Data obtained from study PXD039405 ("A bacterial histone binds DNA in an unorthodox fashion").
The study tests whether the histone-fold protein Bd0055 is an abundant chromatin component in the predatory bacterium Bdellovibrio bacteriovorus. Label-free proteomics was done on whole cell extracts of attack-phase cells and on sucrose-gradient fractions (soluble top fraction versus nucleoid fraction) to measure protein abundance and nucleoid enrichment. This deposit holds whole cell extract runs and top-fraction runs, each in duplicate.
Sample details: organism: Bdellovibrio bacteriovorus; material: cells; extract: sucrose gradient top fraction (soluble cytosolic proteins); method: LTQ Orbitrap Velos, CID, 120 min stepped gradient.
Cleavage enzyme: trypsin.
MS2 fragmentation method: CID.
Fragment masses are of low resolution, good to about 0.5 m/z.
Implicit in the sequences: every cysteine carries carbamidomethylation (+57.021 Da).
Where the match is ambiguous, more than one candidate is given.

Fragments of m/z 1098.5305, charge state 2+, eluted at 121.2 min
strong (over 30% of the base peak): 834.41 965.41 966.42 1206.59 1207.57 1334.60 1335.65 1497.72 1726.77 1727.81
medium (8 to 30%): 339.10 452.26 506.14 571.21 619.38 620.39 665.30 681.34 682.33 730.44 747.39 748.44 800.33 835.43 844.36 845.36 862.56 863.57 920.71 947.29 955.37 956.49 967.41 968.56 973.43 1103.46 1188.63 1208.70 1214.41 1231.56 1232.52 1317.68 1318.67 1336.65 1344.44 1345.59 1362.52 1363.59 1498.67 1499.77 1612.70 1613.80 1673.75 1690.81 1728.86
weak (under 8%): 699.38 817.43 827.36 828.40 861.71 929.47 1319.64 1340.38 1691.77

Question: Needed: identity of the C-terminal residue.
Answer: K = lysine.

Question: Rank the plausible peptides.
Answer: ELNINDYQLQMSQLTEEK
P(correct): 99%

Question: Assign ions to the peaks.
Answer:
* 506.14 = y4
* 619.38 = y5
* 747.39 = y6
* 834.41 = y7
* 965.41 = y8
* 1206.59 = y10
* 1334.60 = y11
* 1497.72 = y12
* 1612.70 = y13
* 1726.77 = y14
* 699.38 = b6
* 1103.46 = b9
* 1231.56 = b10
* 1362.52 = b11
* 1690.81 = b14
* 817.43 = y7-NH3
* 1188.63 = y10-H2O
* 1317.68 = y11-NH3
* 968.56 = y16-H2O++
* 339.10 = b3-H2O
* 452.26 = b4-H2O
* 681.34 = b6-H2O
* 844.36 = b7-H2O
* 845.36 = b7-NH3
* 973.43 = b8-NH3
* 1673.75 = b14-NH3
* 835.43 = y7 13C
* 966.42 = y8 13C
* 1207.57 = y10 13C
* 1232.52 = b10 13C
* 1318.67 = y11-NH3 13C
* 1335.65 = y11 13C
* 1363.59 = b11 13C
* 1498.67 = y12 13C
* 1613.80 = y13 13C
* 1691.77 = b14 13C
* 1727.81 = y14 13C